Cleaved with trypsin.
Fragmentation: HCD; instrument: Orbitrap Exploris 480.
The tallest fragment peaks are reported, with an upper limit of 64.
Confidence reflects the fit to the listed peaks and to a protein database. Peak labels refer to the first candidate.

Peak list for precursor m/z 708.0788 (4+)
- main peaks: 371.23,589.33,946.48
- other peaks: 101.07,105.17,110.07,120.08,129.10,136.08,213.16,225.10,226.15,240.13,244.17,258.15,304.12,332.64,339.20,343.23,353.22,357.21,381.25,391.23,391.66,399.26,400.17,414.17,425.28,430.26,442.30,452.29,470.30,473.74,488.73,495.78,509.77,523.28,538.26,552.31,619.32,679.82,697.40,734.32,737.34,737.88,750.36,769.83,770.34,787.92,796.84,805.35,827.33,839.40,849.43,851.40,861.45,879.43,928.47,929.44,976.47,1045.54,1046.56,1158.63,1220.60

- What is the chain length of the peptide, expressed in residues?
  Residue count: 25.

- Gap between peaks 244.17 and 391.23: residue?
  Spacing 147.06 -> phenylalanine (F), residue mass 147.07.

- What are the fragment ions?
  - 244.17: y(2) +PK
- 391.23: y(3) +F
- 589.33: y(5) +PT
- 861.45: y(8) +GSQ
- 976.47: y(9) +D
- 488.73: y(9)²⁺
- 1220.60: y(11) +PF
- 750.36: y(14)²⁺ +HAA
- 225.10: b(2) +HS
- 304.12: b(5)²⁺ +HMN
- 332.64: b(6)²⁺ +G
- 827.33: b(7) +Y
- 414.17: b(7)²⁺
- 734.32: b(12)²⁺
- 769.83: b(13)²⁺ +A
- 805.35: b(14)²⁺ +A
- 129.10: y(1)-H2O
- 226.15: y(2)-H2O
- 796.84: b(14)-NH3²⁺
- 101.07: imm. Q
- 110.07: imm. H
- 120.08: imm. F
- 136.08: imm. Y
- 770.34: b(13)²⁺+i

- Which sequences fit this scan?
  HSHMNGYLFNEHAAPFDGSQPTFPK
Reliability: 0.99
Alternatives: -

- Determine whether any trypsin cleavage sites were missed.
  Count: 0.